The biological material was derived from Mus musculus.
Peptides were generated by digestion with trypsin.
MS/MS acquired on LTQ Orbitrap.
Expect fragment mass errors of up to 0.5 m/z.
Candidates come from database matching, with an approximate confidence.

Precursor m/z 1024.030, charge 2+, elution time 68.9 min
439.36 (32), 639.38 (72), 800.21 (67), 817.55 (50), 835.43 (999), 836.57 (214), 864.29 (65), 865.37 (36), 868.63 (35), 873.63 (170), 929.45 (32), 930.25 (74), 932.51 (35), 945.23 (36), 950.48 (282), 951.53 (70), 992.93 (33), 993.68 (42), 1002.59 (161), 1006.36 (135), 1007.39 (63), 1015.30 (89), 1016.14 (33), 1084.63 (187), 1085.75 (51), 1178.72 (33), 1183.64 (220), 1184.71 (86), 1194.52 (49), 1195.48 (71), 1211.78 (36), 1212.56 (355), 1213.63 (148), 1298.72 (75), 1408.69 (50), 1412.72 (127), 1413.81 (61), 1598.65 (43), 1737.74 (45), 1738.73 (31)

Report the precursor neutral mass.
Mass (neutral) 2046.045 Da, computed as (m/z − 1.00728) × 2.

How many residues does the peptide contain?
Residue count: 17.

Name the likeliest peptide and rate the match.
{"TSIFWNDVK(+6)DPVSIEER(+6)": 0.99}

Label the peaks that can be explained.
439.36 (y3) | 639.38 (y5) | 817.55 (y7-H2O) | 835.43 (y7) | 836.57 (y7 M+1) | 864.29 (b7) | 865.37 (b7 M+1) | 873.63 (y14^2) | 930.25 (y15^2) | 932.51 (y8-H2O) | 950.48 (y8) | 951.53 (y8 M+1) | 1015.30 (precursor-H2O^2) | 1084.63 (y9) | 1085.75 (y9 M+1) | 1183.64 (y10) | 1184.71 (y10 M+1) | 1194.52 (b10-H2O) | 1195.48 (b10-NH3) | 1212.56 (b10) | 1213.63 (b10 M+1) | 1298.72 (y11) | 1408.69 (b12) | 1412.72 (y12) | 1413.81 (y12 M+1) | 1598.65 (y13) | 1737.74 (b15) | 1738.73 (b15 M+1)

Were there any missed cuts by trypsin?
It has none.

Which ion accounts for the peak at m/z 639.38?
Ion: y5. m/z: 639.38. Corresponds to the last 5 residues (SIEER), charge 1+.

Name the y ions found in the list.
y3, y5, y7, y8, y9, y10, y11, y12, y13, y14 and y15.

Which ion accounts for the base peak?
Ion y7 is the peak at m/z 835.43: the last 7 residues (PVSIEER), charge 1+.